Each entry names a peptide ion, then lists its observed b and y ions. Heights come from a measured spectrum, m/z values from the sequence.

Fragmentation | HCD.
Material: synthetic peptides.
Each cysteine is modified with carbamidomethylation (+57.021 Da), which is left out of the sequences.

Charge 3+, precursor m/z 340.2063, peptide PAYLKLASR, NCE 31
169.097 64 b2+
175.119 26 y1+
262.151 22 y2+
287.173 2 b5++
287.687 11 y5++
332.160 62 b3+
333.188 100 y3+
344.229 7 y6++
425.761 8 y7++
445.245 8 b4+
446.272 100 y4+
461.279 11 y8++
574.367 50 y5+
687.451 27 y6+

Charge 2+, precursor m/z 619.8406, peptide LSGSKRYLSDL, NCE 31
132.102 6 y1+
201.123 13 b2+
247.129 8 y2+
334.161 3 y3+
396.722 3 b7++
447.245 3 y4+
453.264 4 b8++
491.272 4 y8++
496.780 7 b9++
519.783 20 y9++
554.293 53 b10++
563.299 100 y10++
766.409 7 y6+
792.436 8 b7+
894.504 7 y7+
905.520 6 b8+
981.536 7 y8+
992.552 3 b9+
1038.558 29 y9+
1107.579 9 b10+
1125.590 23 y10+

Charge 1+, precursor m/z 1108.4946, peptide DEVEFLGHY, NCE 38
182.081 2 y1+
245.077 100 b2+
319.140 51 y2+
344.145 46 b3+
376.162 23 y3+
473.188 24 b4+
489.246 8 y4+
620.256 3 b5+
636.314 3 y5+

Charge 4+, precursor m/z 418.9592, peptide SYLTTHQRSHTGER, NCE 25
251.103 9 b2+
361.183 1 y3+
369.852 6 y9+++
403.534 11 y10+++
421.715 1 y7++
437.217 30 y11+++
462.231 2 y4+
474.911 100 y12+++
485.744 6 y8++
529.266 10 y13+++
554.274 9 y9++
604.798 16 y10++
655.321 13 y11++

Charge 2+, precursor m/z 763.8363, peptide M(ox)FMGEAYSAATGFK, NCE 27
147.113 4 y1+
294.181 2 y2+
295.111 57 b2+
351.203 9 y3+
426.152 54 b3+
452.250 13 y4+
523.287 11 y5+
594.325 11 y6+
612.216 7 b5+
681.357 25 y7+
683.253 4 b6+
844.420 35 y8+
915.457 43 y9+
1044.500 14 y10+
1101.521 100 y11+
1232.562 61 y12+
1379.630 7 y13+

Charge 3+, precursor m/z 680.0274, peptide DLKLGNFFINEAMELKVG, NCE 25
175.108 75 y2+
229.118 15 b2+
303.203 78 y3+
338.689 13 y6++
357.213 11 b3+
394.719 20 b7++
416.287 39 y4+
438.728 7 y8++
468.253 50 b8++
470.297 11 b4+
495.750 24 y9++
524.795 23 b9++
527.319 5 b5+
545.329 72 y5+
552.292 13 y10++
581.816 21 b10++
625.826 5 y11++
641.362 23 b6+
646.338 74 b11++
676.370 100 y6+
681.856 40 b12++
747.407 97 y7+
788.430 82 b7+
811.898 57 b14++
868.440 35 b15++
876.450 31 y8+
905.482 19 y16++
932.487 41 b16++
935.499 81 b8+
982.021 9 b17++
990.492 83 y9+
1048.583 45 b9+
1103.577 19 y10+
1162.625 7 b10+

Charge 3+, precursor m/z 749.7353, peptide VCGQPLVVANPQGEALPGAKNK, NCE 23
260.106 28 b2+
317.128 4 b3+
445.186 28 b4+
605.333 9 y12++
614.362 11 y6+
655.323 3 b6+
662.354 2 y13++
697.873 5 y14++
727.446 2 y7+
747.407 13 y15++
754.392 8 b7+
796.941 5 y16++
798.483 1 y8+
853.460 4 b8+
902.010 100 y18++
966.039 3 y19++
984.547 3 y10+
994.550 40 y20++
1038.540 2 b10+
1074.565 3 y21++
1209.659 3 y12+
1323.702 1 y13+

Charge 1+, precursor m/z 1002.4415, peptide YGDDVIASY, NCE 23
269.113 8 y2+
336.119 5 b3+
340.150 2 y3+
451.146 22 b4+
453.234 19 y4+
550.214 82 b5+
552.303 4 y5+
663.298 100 b6+
734.336 89 b7+
821.368 44 b8+
839.378 2 y8+

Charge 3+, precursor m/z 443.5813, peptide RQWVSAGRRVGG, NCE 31
133.061 9 y2+
236.127 13 b3++
272.669 7 y5++
285.167 27 b2+
329.177 11 b5++
336.699 9 y7++
380.215 8 y8++
388.230 10 y4+
429.749 17 y9++
471.246 100 b3+
522.789 56 y10++
570.315 34 b4+
586.818 60 y11++
657.347 24 b5+
759.422 8 y8+

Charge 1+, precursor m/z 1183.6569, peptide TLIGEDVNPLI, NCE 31
215.139 54 b2+
245.186 16 y2+
328.223 26 b3+
342.239 100 y3+
385.245 11 b4+
456.282 52 y4+
629.314 70 b6+
728.383 42 b7+
842.425 30 b8+
856.441 3 y8+
939.478 15 b9+
969.525 5 y9+
1052.562 4 b10+

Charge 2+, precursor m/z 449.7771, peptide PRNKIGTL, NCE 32
132.102 54 y1+
233.150 56 y2+
248.653 11 b4++
254.161 24 b2+
290.171 18 y3+
305.195 38 b5++
333.706 33 b6++
368.204 13 b3+
384.230 81 b7++
401.251 5 y7++
496.299 100 b4+
609.383 97 b5+
645.393 9 y6+
666.405 66 b6+
767.452 13 b7+
801.494 5 y7+